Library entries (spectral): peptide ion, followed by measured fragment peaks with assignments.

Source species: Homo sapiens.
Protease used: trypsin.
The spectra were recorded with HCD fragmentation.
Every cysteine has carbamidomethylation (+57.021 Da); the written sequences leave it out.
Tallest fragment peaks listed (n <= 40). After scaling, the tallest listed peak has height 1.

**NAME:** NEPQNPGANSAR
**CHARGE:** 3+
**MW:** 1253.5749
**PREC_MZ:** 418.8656
Product m/z	RelativeIntensity	ion
115.0867	0.12
129.0657	0.04	int. GA
149.0237	1.00
155.0814	0.08	int. PG
157.0613	0.04
167.0341	0.09
175.1190	0.12	y1
181.0612	0.10
185.0557	0.08
198.0881	0.03
198.1237	0.03	int. PQ-CO
199.0716	0.12
209.0927	0.04
216.0985	0.33	a2
226.0834	0.32	b2-H2O
226.1186	0.49	int. PQ
243.1456	0.09
244.0939	0.21	b2
293.1753	0.04
295.1413	0.04
312.1669	0.09
323.1359	0.08	b3-H2O
333.1878	0.18	y3
336.6757	0.08	y7^2+
340.1247	0.04
340.1623	0.66	int. PQN
430.2037	0.08	y4-NH3
447.2324	0.63	y4
469.2045	0.09	b4
477.2074	0.04
494.2374	0.09	int. PQNPG
501.2472	0.03	y5-NH3
518.2698	0.52	y5
566.2170	0.03	b5-NH3
575.2914	0.62	y6
583.2481	0.37	b5
672.3413	0.41	y7
786.3931	0.15	y8
843.7396	0.03
925.4130	0.19
END
Estimated probability: 99%

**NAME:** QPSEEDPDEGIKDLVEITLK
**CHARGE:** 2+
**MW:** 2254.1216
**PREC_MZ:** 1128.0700
Product m/z	RelativeIntensity	ion
129.1023	0.45	y1-H2O
130.0863	0.22	y1-NH3
147.1128	0.47	y1
181.0971	0.18
187.1442	0.15	int. IT-CO
189.0866	0.16	int. SE-CO
199.0718	0.19	int. SE-H2O
208.1083	0.43	b2-H2O
209.0927	0.25	b2-NH3
213.0871	0.17	int. DP
215.1385	0.18	int. IT
217.0822	0.82	int. SE
260.1972	0.40	y2
296.1236	0.24	b3-NH3
328.1148	0.25	int. DPD
346.1236	0.26	int. SEE
361.2446	0.68	y3
399.1528	0.21	int. PDEG
407.1581	0.20
425.1775	0.17
443.1398	0.19
461.1526	0.18	int. SEED
474.3297	0.32	y4
484.2409	0.18
554.2144	0.16	b5-NH3
603.3730	0.42	y5
668.2534	1.00	b6-H2O
785.4426	0.42	y14^2+
815.5259	0.17	y7
880.3302	0.18	b8-H2O
930.5543	0.23	y8
967.5096	0.20
1058.6506	0.33	y9
1096.5330	0.17
1119.0580	0.23	prec-H2O^2+
1119.5613	0.39	prec-NH3^2+
1179.4753	0.29	b11-H2O
1228.7389	0.21
1569.8772	0.30	y14
1570.8822	0.34	y14 isotope
END
Estimated probability: 99%

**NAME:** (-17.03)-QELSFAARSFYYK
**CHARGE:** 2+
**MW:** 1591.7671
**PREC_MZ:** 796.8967
Product m/z	RelativeIntensity	ion
110.0731	0.14
120.0825	0.27	imm(F)
129.1040	0.32	y1-H2O
130.0881	0.33	y1-NH3
136.0775	1.00	imm(Y)
147.1147	0.50	y1
156.0789	0.13
173.1309	0.11	int. LS-CO
183.1150	0.12	int. LS-H2O
201.1259	0.13	int. LS
207.1150	0.08
292.1691	0.07	y2-H2O
299.1441	0.08
310.1800	0.65	y2
326.1750	0.07	a3
354.1702	0.20	b3
423.1927	0.26	b4-H2O
441.2035	0.20	b4
473.2480	0.12	y3
570.2629	0.17	b5-H2O
659.3129	0.07	b6
863.4486	0.09	y6
886.4543	0.09	b8
934.4913	0.19	y7
973.4833	0.15	b9
988.4966	0.07	y8-NH3
1005.5268	0.31	y8
1092.5610	0.15	a10
1120.5597	0.39	b10
1152.6027	0.16	y9
1153.5980	0.16	y9 isotope
1239.6252	0.16	y10
1255.6290	0.30	a11
1283.6223	0.55	b11
1284.6251	0.56	b11 isotope
1418.6964	0.16	a12
1419.6967	0.22	a12 isotope
1420.6760	0.09
1446.6825	0.25	b12
1464.7014	0.07
END
Estimated probability: 99%